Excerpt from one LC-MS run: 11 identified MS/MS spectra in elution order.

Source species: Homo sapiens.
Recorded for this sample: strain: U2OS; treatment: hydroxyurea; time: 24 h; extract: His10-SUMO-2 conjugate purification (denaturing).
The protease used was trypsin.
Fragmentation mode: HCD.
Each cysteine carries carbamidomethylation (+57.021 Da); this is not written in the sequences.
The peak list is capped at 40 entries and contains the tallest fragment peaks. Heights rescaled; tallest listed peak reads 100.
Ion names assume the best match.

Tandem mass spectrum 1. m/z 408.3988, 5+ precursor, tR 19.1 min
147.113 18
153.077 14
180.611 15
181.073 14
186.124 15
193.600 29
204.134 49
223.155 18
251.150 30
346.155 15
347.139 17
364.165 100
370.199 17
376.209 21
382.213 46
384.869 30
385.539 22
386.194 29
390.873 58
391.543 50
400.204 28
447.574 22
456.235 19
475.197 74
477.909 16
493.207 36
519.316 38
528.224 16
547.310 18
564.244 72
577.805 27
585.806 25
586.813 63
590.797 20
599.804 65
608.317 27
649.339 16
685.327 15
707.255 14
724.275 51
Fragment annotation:
147.113	y1
204.134	y2
364.165	y3
493.207	y4
564.244	y5
724.275	y6
685.327	y12^2
181.073	b1
608.317	b10^2
186.124	y2-18
346.155	y3-18
347.139	y3-17
475.197	y4-18
707.255	y6-17
599.804	b10-17^2
649.339	b11-17^2
153.077	a1
223.155	int(LH-28)
251.150	int(LH)
Best candidate: [Carbamyl]-HLHTHGPRVHVCAECGK
Chance of being right: 99%
Modifications: carbamylation on the N-terminus
Error: +2.1 ppm

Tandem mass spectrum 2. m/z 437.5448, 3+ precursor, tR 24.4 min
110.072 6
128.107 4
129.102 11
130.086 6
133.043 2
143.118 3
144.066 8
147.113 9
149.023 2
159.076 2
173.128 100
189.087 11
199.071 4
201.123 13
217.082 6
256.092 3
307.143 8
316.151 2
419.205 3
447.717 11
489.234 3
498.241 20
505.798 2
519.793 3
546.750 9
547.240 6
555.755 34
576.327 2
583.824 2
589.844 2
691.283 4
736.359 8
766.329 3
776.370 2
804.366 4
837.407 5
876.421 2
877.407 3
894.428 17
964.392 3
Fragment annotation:
147.113	y1
307.143	y2
576.327	y4
736.359	y5
837.407	y6
419.205	y6^2
894.428	y7
447.717	y7^2
498.241	y8^2
555.755	y9^2
201.123	b2
316.151	b3
129.102	y1-18
130.086	y1-17
876.421	y7-18
877.407	y7-17
489.234	y8-18^2
546.750	y9-18^2
547.240	y9-17^2
173.128	a2
159.076	int(TG)
189.087	int(DT-28)
199.071	int(DT-18)
217.082	int(DT)
133.043	imm C(cam)
Best candidate: SLDTGTCRICK
Chance of being right: 99%
Modifications: only the fixed ones
Error: +0.5 ppm

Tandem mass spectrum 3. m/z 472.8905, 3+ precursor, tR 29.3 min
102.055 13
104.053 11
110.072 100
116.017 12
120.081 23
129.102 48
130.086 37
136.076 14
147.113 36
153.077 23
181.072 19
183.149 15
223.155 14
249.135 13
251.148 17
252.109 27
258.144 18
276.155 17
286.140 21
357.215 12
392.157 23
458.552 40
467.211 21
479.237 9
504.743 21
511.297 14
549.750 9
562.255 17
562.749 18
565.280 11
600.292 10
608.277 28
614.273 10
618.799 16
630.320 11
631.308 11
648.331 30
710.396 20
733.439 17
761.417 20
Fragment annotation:
147.113	y1
276.155	y2
648.331	y5
761.417	y6
504.743	y8^2
562.255	y9^2
618.799	y10^2
181.072	b1
129.102	y1-18
130.086	y1-17
258.144	y2-18
630.320	y5-18
631.308	y5-17
562.749	b9-17^2
153.077	a1
467.211	parent-17^3
102.055	imm E
110.072	imm H
Best candidate: [Carbamyl]-HLDSCLSREEK
Chance of being right: 99%
Modifications: carbamylation on the N-terminus
Error: +2.4 ppm

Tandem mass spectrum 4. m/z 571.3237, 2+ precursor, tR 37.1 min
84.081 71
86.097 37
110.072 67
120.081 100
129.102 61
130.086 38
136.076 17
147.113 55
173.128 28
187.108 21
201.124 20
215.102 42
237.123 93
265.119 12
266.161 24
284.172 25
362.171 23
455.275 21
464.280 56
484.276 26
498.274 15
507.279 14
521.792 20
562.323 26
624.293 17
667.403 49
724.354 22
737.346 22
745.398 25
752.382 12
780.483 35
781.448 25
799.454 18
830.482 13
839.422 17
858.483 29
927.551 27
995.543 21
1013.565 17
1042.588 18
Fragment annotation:
147.113	y1
284.172	y2
667.403	y5
780.483	y6
927.551	y7
464.280	y7^2
1042.588	y8
521.792	y8^2
215.102	b2
362.171	b3
745.398	b6
858.483	b7
995.543	b8
498.274	b8^2
129.102	y1-18
130.086	y1-17
266.161	y2-18
187.108	a2
830.482	a7
562.323	parent-18^2
84.081	imm K-17
86.097	imm L/I
110.072	imm H
120.081	imm F
Best candidate: VDFLNRIHK
Chance of being right: 90%
Modifications: none
Error: -6.6 ppm

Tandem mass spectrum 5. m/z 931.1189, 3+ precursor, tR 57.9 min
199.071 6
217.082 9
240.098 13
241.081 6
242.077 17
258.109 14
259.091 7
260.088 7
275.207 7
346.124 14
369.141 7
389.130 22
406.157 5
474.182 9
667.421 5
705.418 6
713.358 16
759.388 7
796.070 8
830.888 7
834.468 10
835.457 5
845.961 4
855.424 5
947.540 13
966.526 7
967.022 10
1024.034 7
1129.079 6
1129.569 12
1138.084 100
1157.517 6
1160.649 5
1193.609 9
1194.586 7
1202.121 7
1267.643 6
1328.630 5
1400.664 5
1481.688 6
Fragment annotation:
275.207	y2
705.418	y6
834.468	y7
947.540	y8
1160.649	y10
966.526	y17^2
1024.034	y18^2
1138.084	y20^2
1202.121	y21^2
260.088	b2
389.130	b3
1129.079	y20-18^2
1129.569	y20-17^2
1193.609	y21-17^2
242.077	b2-18
240.098	int(EQ-18)
241.081	int(EE-18)
258.109	int(EQ)
259.091	int(EE)
967.022	y17^2+i
Best candidate: [Carbamyl]-SEEQPMDLENRSTANVLEETTVKK
Chance of being right: 90%
Modifications: carbamylation on the N-terminus
Error: +0.3 ppm

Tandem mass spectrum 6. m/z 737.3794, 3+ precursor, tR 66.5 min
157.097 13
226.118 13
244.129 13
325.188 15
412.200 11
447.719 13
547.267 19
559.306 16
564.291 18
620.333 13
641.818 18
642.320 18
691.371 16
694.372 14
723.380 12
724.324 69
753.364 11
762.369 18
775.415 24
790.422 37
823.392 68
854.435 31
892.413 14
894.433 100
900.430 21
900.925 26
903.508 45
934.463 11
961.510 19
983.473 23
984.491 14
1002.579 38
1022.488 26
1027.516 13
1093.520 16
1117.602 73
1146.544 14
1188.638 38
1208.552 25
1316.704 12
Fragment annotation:
564.291	y4
724.324	y5
823.392	y6
412.200	y6^2
894.433	y7
447.719	y7^2
1022.488	y8
1093.520	y9
547.267	y9^2
1208.552	y10
934.463	y15^2
1027.516	y17^2
157.097	b1
244.129	b2
790.422	b6
903.508	b7
1002.579	b8
1117.602	b9
559.306	b9^2
1188.638	b10
1316.704	b11
694.372	b12^2
226.118	b2-18
325.188	b3-18
Best candidate: [Carbamyl]-LSVYRQIVDAQAVCTRCK
Chance of being right: 99%
Modifications: carbamylation on the N-terminus
Error: +3.1 ppm

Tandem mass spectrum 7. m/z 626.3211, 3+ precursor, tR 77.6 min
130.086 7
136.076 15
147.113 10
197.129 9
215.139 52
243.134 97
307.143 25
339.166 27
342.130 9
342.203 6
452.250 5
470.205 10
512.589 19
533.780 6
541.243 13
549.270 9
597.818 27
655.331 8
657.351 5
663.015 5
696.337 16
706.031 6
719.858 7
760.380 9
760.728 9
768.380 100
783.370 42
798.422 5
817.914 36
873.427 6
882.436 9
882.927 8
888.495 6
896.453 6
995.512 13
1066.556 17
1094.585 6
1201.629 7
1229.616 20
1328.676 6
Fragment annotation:
147.113	y1
307.143	y2
470.205	y3
541.243	y4
783.370	y6
597.818	y10^2
655.331	y11^2
719.858	y12^2
768.380	y13^2
512.589	y13^3
817.914	y14^2
882.436	y15^2
243.134	b2
342.203	b3
1094.585	b10
130.086	y1-17
873.427	y15-18^2
215.139	a2
197.129	int(VP)
342.130	int(PED)
136.076	imm Y
Best candidate: LEVPEDIRAALEAYCK
Chance of being right: 99%
Modifications: only the fixed ones
Error: +0.8 ppm

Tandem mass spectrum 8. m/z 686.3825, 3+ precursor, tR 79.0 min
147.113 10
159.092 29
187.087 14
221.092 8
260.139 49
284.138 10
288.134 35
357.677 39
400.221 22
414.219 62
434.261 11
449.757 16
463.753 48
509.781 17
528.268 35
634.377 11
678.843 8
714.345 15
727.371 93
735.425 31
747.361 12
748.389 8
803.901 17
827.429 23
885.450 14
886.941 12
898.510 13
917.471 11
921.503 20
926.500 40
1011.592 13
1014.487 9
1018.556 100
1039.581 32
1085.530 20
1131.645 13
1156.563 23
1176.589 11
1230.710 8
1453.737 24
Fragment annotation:
147.113	y1
434.261	y4
634.377	y6
735.425	y7
921.503	y8
1018.556	y9
509.781	y9^2
1131.645	y10
1230.710	y11
528.268	b4
714.345	b5
357.677	b5^2
827.429	b6
414.219	b6^2
926.500	b7
463.753	b7^2
1039.581	b8
898.510	a7
1011.592	a8
284.138	int(PW)
159.092	imm W
Best candidate: ARYHWLVLPWTSISSLK
Chance of being right: 99%
Modifications: none
Error: -0.1 ppm
Likely interfering peptide: TWYGVPSLAAEHLEEVMK/3 at m/z 687.34, with b2 288.134, y6 748.389, y7 885.450, y8 1014.487, y9 1085.530, y10 1156.563, y13 1453.737

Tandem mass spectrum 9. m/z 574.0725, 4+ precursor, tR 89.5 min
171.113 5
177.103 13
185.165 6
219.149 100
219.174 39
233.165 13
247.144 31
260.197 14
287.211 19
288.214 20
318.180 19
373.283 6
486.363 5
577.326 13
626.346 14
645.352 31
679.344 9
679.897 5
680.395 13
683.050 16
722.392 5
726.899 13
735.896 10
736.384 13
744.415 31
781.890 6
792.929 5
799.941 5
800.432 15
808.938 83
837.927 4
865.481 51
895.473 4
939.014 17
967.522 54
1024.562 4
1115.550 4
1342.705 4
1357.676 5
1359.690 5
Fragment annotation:
260.197	y2
373.283	y3
486.363	y4
679.897	y11^2
744.415	y12^2
808.938	y13^2
865.481	y14^2
577.326	y14^3
939.014	y15^2
626.346	y15^3
967.522	y16^2
645.352	y16^3
683.050	y17^3
247.144	b2
735.896	y12-17^2
799.941	y13-18^2
800.432	y13-17^2
219.149	a2
171.113	int(IG)
318.180	int(IGF)
Best candidate: FVIGFIEEACKRDIELLLK
Chance of being right: 99%
Modifications: only the fixed ones
Error: +2.5 ppm

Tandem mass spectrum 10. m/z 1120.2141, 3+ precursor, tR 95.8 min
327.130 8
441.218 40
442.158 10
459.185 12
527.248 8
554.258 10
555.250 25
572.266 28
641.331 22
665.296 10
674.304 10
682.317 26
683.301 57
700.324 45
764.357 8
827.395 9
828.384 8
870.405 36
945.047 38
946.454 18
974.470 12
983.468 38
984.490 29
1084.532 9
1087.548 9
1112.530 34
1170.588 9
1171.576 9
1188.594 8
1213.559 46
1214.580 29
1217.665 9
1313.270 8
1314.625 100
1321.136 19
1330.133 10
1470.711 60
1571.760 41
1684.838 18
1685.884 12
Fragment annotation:
441.218	y3
641.331	y5
870.405	y7
983.468	y8
1112.530	y9
1213.559	y10
1314.625	y11
1470.711	y13
1571.760	y14
1684.838	y15
459.185	b5
572.266	b6
700.324	b7
1321.136	y24-17^2
327.130	b4-18
442.158	b5-17
554.258	b6-18
682.317	b7-18
683.301	b7-17
Best candidate: DGTANLQPQTLDTNGFLTGVTTELNDTVYMK isolated at M+1
Chance of being right: 85%
Lower-ranked matches: anything else (15%)
Modifications: none

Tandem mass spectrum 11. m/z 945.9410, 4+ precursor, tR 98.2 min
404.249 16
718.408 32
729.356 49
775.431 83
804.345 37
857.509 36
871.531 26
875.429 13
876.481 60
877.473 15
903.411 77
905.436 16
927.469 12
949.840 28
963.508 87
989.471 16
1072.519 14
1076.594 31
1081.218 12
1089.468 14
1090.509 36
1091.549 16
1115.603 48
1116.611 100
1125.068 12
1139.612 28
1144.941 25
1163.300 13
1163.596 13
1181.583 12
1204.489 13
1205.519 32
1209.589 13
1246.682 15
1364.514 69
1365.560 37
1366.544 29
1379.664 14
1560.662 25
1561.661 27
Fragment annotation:
404.249	y4
718.408	y8
775.431	y9
876.481	y10
963.508	y11
1076.594	y12
1090.509	b9
1205.519	b10
1365.560	b11
1561.661	b13
1560.662	b27^2
Best candidate: QMQRFNVGEDCPVFDGLFEFCQLSTGGSVASAVK
Chance of being right: 90%
Modifications: only the fixed ones
Error: -0.9 ppm